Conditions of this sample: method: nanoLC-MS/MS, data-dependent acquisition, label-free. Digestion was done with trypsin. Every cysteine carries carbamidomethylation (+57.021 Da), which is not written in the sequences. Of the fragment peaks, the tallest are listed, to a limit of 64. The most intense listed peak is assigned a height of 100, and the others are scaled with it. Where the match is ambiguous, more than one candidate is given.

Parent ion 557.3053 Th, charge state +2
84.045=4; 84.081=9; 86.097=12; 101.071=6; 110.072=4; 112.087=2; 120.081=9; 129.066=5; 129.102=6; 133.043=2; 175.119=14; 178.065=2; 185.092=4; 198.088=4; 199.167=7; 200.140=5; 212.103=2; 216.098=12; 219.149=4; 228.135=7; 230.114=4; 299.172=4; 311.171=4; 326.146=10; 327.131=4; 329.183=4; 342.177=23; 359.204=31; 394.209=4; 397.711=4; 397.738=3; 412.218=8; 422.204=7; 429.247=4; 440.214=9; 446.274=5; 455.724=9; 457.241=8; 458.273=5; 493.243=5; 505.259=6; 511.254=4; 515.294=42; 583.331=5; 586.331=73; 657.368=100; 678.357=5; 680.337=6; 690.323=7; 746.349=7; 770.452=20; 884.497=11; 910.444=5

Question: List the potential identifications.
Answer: GATNLAAGVPSR - 0.99

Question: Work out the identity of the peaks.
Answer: {"y7": 657.368, "y6": 586.331, "y5": 515.294, "y3": 359.204, "y3-NH3": 342.177, "y8": 770.452, "y1": 175.119, "internal TN": 216.098, "imm(L/I)": 86.097, "y9": 884.497, "b4-H2O": 326.146, "b5-NH3": 440.214, "b5": 457.241, "internal NL": 228.135, "a2": 101.071, "b2": 129.066, "internal NL-CO": 200.140, "y4": 458.273, "internal NLA": 299.172, "internal TN-H2O": 198.088, "b6-NH3": 511.254, "internal TNL": 329.183, "internal PS": 185.092, "internal TNL-H2O": 311.171, "b3": 230.114, "b4-NH3": 327.131, "a5": 429.247, "b3-H2O": 212.103, "imm(R-NH3)": 112.087}

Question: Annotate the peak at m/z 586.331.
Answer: mz=586.331; ion=y6; description=the last 6 residues (AGVPSR), charge 1+

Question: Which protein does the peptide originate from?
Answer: RCG64255 (rCG_64255, A6KF54), residues 72 to 83; the same sequence is also encoded elsewhere (other genes: 5).